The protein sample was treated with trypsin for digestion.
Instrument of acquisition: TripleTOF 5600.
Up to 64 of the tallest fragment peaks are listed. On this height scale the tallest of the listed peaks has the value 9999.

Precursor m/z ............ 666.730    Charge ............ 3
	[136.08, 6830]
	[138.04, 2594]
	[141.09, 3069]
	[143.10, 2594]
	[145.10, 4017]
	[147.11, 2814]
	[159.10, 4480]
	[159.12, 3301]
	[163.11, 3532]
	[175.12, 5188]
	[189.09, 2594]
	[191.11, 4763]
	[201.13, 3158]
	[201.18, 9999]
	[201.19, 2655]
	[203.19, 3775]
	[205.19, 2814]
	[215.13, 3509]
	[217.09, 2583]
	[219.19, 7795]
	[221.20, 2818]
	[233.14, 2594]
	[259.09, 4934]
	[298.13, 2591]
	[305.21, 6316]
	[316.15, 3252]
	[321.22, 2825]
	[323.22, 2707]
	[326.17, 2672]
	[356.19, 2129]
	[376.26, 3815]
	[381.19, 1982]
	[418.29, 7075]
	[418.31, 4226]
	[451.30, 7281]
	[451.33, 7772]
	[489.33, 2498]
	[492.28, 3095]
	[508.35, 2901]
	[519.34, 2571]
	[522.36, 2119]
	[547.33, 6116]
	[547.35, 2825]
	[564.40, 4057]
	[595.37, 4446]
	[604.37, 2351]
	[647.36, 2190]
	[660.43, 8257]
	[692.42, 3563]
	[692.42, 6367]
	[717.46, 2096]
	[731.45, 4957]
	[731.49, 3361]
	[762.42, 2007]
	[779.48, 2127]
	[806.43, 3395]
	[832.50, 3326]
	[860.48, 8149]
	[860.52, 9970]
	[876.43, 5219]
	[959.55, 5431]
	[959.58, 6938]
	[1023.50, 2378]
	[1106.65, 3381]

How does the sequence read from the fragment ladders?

Taking the precursor at m/z 666.730 with its charge of 3+, we get a neutral mass of 1997.168 Da.

Reading from the C-terminal end, the y series starts at water plus a proton (19.018):
y1 451.33: +432.31 = K(+304.21)
y2 508.35: +57.02 = G
y3 595.37: +87.02 = S
y4 692.42: +97.05 = P
Step from the last y ion to MH+: 1305.76 = an unread stretch

b series, N-terminal residue first, counted from a proton (1.007):
b1 418.29: +417.28 = L/I with the terminal +304.21
b2 547.33: +129.04 = E
b3 660.43: +113.10 = L/I
b4 731.45: +71.02 = A

b 731.45 plus y 692.42 differs from the neutral mass plus two protons by 575.31 = an unread stretch

Combined: [iTRAQ8plex]-LELA<gap 575.31>PSGK[iTRAQ8plex]. These steps give only the mass of each gap. L stands for leucine or isoleucine, which have the same mass.

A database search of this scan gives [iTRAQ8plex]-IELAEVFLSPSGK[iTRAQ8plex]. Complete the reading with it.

The gap of 575.31 is EVFLS, calculated 575.296.
The whole peptide comes to 1997.166 Da, against 1997.168 measured.

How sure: high
Peaks accounted for: 451.33 y1; 508.35 y2; 595.37 y3; 692.42 y4; 418.29 b1; 547.33 b2; 660.43 b3; 731.45 b4; 860.52 b5; 959.58 b6; 1106.65 b7; 762.42 y5-NH3; 519.34 a2